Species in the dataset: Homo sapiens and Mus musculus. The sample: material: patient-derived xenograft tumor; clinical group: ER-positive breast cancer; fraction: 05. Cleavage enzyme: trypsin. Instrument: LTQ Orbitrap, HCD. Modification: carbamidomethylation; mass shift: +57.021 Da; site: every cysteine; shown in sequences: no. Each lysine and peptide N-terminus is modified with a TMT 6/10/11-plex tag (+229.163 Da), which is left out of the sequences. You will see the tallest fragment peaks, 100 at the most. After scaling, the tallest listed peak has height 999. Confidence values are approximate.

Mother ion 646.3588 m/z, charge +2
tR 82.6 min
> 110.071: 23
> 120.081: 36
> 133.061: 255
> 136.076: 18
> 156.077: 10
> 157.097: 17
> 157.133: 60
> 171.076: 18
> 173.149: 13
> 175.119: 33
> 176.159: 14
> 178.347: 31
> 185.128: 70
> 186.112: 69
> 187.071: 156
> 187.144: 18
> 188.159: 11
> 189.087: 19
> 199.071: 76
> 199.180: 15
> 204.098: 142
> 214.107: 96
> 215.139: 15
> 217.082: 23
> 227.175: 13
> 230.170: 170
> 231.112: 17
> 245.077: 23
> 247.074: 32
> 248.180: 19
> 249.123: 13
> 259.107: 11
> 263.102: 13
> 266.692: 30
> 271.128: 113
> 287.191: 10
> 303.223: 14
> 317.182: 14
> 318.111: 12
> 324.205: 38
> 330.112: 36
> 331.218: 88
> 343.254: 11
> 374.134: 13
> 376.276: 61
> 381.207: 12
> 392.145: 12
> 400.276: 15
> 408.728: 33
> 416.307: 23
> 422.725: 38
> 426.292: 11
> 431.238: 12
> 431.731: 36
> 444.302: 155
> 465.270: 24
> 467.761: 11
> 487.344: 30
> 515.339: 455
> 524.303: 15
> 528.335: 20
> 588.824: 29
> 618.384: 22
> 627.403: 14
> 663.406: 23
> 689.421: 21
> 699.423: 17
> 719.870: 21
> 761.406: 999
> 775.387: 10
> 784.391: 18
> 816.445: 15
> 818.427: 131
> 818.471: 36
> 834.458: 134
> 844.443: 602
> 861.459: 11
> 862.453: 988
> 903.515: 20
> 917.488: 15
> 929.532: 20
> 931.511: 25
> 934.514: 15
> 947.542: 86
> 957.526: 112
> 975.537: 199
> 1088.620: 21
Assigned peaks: [(133.061, "y_1+"), (204.098, "y_2+"), (317.182, "y_3+"), (331.218, "b_1+"), (444.302, "b_2+"), (515.339, "b_3+"), (761.406, "b_5+"), (862.453, "b_6+"), (975.537, "b_7+"), (1088.620, "b_8+"), (187.071, "y_2-NH3+"), (426.292, "b_2-H2O+"), (844.443, "b_6-H2O+"), (957.526, "b_7-H2O+"), (303.223, "a_1+"), (416.307, "a_2+"), (487.344, "a_3+"), (834.458, "a_6+"), (947.542, "a_7+"), (157.133, "int. LA-CO"), (185.128, "int. LA"), (187.144, "int. TI-CO"), (189.087, "int. DT-CO"), (199.071, "int. DT-H2O"), (199.180, "int. IL-CO"), (215.139, "int. TI"), (217.082, "int. DT"), (227.175, "int. IL"), (247.074, "int. MD"), (318.111, "int. AMD"), (230.170, "cleaved tag")]
Proposed sequence: TLAMDTILAN
Assignment confidence: very strong
PTMs: only the fixed ones | Precursor error: -2.0 ppm | Matched intensity: 77% | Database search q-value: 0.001 | Precursor neutral mass: 1290.703 Da | Peptide ends: one end was not made by the enzyme